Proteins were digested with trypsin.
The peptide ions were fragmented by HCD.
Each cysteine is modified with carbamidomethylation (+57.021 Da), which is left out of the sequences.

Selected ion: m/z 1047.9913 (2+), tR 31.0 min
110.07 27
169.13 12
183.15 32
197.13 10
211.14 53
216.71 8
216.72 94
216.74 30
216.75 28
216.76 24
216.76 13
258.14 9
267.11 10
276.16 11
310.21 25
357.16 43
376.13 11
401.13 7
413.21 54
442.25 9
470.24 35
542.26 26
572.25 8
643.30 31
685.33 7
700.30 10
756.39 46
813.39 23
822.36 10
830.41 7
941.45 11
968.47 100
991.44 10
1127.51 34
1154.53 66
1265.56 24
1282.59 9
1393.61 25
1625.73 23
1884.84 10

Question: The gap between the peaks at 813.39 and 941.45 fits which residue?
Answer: Observed difference: 128.06. Matching residue: glutamine (Q). Residue mass: 128.06.

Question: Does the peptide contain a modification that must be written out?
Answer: No modification to report.

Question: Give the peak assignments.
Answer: 110.07 [imm. H], 169.13 [int. PV-CO], 183.15 [a2], 197.13 [int. PV], 211.14 [b2], 258.14 [y2-H2O], 267.11 [int. EH], 276.16 [y2], 310.21 [b3], 357.16 [int. PVC], 376.13 [int. CSQ], 413.21 [y3], 442.25 [a4], 470.24 [b4], 542.26 [y4], 572.25 [int. PVCSQ], 643.30 [y5], 685.33 [b6], 700.30 [int. PVCSQQ], 756.39 [y6], 813.39 [b7], 941.45 [b8], 968.47 [y8], 991.44 [y17++], 1127.51 [b10], 1154.53 [y10], 1265.56 [y11-NH3], 1282.59 [y11], 1393.61 [y12-NH3], 1625.73 [y14], 1884.84 [y16]

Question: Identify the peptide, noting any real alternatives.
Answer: LPVCSQQQGEPDLTEHEK, probability 99%

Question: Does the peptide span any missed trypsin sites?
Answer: None present.

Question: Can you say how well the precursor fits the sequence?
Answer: The calculated m/z is 1047.9917, so the error is -0.4 ppm.

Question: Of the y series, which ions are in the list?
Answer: y2, y3, y4, y5, y6, y8, y10, y11, y14, y16 and y17.

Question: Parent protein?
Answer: Coiled-coil domain-containing protein 97 (CCDC97, Q96F63, Homo sapiens), residues 75 to 92.